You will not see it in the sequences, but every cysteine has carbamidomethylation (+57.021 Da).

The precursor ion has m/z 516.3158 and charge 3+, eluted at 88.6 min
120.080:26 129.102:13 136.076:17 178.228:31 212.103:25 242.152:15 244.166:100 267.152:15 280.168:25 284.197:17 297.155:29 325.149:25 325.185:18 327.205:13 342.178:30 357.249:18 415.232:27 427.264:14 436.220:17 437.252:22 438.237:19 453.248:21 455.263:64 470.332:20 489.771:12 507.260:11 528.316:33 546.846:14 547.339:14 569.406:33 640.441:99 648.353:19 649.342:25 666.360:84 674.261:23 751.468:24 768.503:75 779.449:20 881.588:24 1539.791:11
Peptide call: QGGVLPNIQAVLLPK, probability 99%
Precursor error: +0.8 ppm | Explained intensity: 72% | Peptide ends: one end was not made by the enzyme | Order not fixed by the main ion series: Q1-V4, P6-N7, P14-K15
Fragment annotation: 129.10 y1-H2O, 212.10 int(PN), 242.15 int(IQ), 244.17 y2, 284.20 int(AVL), 325.15 b4-NH3, 327.21 int(GGVL), 342.18 b4, 357.25 y3, 437.25 b5-H2O, 438.24 b5-NH3, 453.25 int(PNIQ), 455.26 b5, 470.33 y4, 546.85 y10 2+, 569.41 y5, 640.44 y6, 648.35 b7-H2O, 649.34 b7-NH3, 666.36 b7, 751.47 y7-NH3, 768.50 y7, 779.45 b8, 881.59 y8

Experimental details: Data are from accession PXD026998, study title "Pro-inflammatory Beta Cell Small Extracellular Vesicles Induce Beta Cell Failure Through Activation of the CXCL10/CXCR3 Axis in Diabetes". The sample originates from Mus musculus. Sample details: strain: MIN6; material: small extracellular vesicles from beta cells; treatment: pro-inflammatory cytokines. Digest: trypsin. Note that the data were acquired on Orbitrap Fusion Lumos with HCD fragmentation.